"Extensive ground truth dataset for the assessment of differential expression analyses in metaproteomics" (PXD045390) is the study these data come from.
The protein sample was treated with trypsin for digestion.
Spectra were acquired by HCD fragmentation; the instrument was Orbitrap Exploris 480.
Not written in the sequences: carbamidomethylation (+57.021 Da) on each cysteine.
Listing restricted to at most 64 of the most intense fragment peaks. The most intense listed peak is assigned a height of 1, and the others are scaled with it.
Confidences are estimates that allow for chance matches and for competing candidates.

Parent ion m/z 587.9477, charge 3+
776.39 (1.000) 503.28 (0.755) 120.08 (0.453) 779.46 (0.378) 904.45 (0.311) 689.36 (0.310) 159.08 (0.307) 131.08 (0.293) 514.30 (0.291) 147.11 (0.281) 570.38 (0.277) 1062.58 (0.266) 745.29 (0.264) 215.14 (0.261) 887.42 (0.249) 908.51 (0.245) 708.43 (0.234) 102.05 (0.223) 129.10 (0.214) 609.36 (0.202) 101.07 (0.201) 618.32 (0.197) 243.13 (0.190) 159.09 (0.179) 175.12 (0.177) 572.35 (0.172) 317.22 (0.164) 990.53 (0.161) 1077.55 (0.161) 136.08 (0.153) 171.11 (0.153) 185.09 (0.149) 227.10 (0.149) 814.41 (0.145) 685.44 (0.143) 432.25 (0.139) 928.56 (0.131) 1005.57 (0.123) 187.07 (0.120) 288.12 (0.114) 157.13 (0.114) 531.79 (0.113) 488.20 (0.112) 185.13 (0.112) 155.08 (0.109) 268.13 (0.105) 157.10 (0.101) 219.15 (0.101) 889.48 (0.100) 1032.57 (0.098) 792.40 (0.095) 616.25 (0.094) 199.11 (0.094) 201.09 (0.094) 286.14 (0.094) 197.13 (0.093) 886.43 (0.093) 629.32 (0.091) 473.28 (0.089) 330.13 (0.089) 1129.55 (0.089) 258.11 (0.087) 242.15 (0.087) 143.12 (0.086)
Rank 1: SAEEAAGEIQSAWDGIK [confident, 99%]
Chemical formula: C75H116N20O29
Theoretical neutral mass: 1760.8217 Da
Intensity explained: 42%
Observed mass: 1760.821 Da
Residues whose order the peaks leave open: S1-A2, E4-A5, A6-G7, G15-I16
Matched peaks:
776.39 (1.000)(y7) 503.28 (0.755)(unassigned) 120.08 (0.453)(unassigned) 779.46 (0.378)(unassigned) 904.45 (0.311)(y8) 689.36 (0.310)(y6) 159.08 (0.307)(b2) 131.08 (0.293)(a2) 514.30 (0.291)(unassigned) 147.11 (0.281)(y1) 570.38 (0.277)(unassigned) 1062.58 (0.266)(unassigned) 745.29 (0.264)(b8) 215.14 (0.261)(unassigned) 887.42 (0.249)(y8-NH3) 908.51 (0.245)(unassigned) 708.43 (0.234)(unassigned) 102.05 (0.223)(imm(E)) 129.10 (0.214)(y1-H2O) 609.36 (0.202)(unassigned) 101.07 (0.201)(imm(Q)) 618.32 (0.197)(y5) 243.13 (0.190)(unassigned) 159.09 (0.179)(imm(W)) 175.12 (0.177)(unassigned) 572.35 (0.172)(unassigned) 317.22 (0.164)(y3) 990.53 (0.161)(unassigned) 1077.55 (0.161)(unassigned) 136.08 (0.153)(unassigned) 171.11 (0.153)(unassigned) 185.09 (0.149)(unassigned) 227.10 (0.149)(unassigned) 814.41 (0.145)(unassigned) 685.44 (0.143)(unassigned) 432.25 (0.139)(y4) 928.56 (0.131)(unassigned) 1005.57 (0.123)(unassigned) 187.07 (0.120)(unassigned) 288.12 (0.114)(b3) 157.13 (0.114)(unassigned) 531.79 (0.113)(unassigned) 488.20 (0.112)(b5) 185.13 (0.112)(unassigned) 155.08 (0.109)(unassigned) 268.13 (0.105)(unassigned) 157.10 (0.101)(unassigned) 219.15 (0.101)(unassigned) 889.48 (0.100)(unassigned) 1032.57 (0.098)(unassigned) 792.40 (0.095)(unassigned) 616.25 (0.094)(b7) 199.11 (0.094)(unassigned) 201.09 (0.094)(unassigned) 286.14 (0.094)(int DGI) 197.13 (0.093)(unassigned) 886.43 (0.093)(y8-H2O) 629.32 (0.091)(unassigned) 473.28 (0.089)(unassigned) 330.13 (0.089)(int AEE) 1129.55 (0.089)(y10-NH3) 258.11 (0.087)(int AGE) 242.15 (0.087)(unassigned) 143.12 (0.086)(unassigned)
Likely co-fragmented peptide: LGPEAVYSVLK (2+, m/z 588.34): 171.11 -> b2, 609.36 -> y5, 708.43 -> y6, 779.46 -> y7, 908.51 -> y8, 1062.58 -> y10